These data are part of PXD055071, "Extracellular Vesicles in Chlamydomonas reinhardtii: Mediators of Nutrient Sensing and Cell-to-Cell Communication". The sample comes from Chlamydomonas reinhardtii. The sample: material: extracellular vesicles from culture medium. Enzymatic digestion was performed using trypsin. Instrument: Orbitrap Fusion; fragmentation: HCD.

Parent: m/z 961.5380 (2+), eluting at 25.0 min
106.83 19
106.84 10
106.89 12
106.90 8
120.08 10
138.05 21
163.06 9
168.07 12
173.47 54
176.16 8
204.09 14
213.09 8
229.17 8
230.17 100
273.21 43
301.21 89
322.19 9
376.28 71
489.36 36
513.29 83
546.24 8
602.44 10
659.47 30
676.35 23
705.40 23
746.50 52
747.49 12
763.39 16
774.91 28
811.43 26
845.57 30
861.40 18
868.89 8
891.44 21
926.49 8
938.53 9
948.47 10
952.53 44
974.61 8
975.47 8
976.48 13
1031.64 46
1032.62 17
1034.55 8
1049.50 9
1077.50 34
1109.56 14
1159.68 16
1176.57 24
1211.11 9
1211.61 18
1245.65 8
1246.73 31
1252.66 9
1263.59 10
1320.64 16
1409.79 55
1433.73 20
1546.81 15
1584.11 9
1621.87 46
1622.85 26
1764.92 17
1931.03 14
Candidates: {"[TMT6plex]-APDYSQGEVSGLLK[TMT6plex]": "99%"}
Mass error: +2.7 ppm
Share of listed intensity explained: 69%
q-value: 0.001
Species: Chlamydomonas reinhardtii
Precursor neutral mass: 1921.061 Da
Fragment annotation: 213.09 is internal PD; 230.17 is cleaved tag; 273.21 is a1; 301.21 is b1; 376.28 is y1; 489.36 is y2; 513.29 is b3; 602.44 is y3; 659.47 is y4; 676.35 is b4; 705.40 is y11++; 746.50 is y5; 763.39 is b5; 811.43 is y13++; 845.57 is y6; 891.44 is b6; 948.47 is b7; 952.53 is precursor-H2O++; 974.61 is y7; 1031.64 is y8; 1077.50 is b8; 1159.68 is y9; 1176.57 is b9; 1246.73 is y10; 1263.59 is b10; 1320.64 is b11; 1409.79 is y11; 1433.73 is b12; 1546.81 is b13; 1621.87 is y13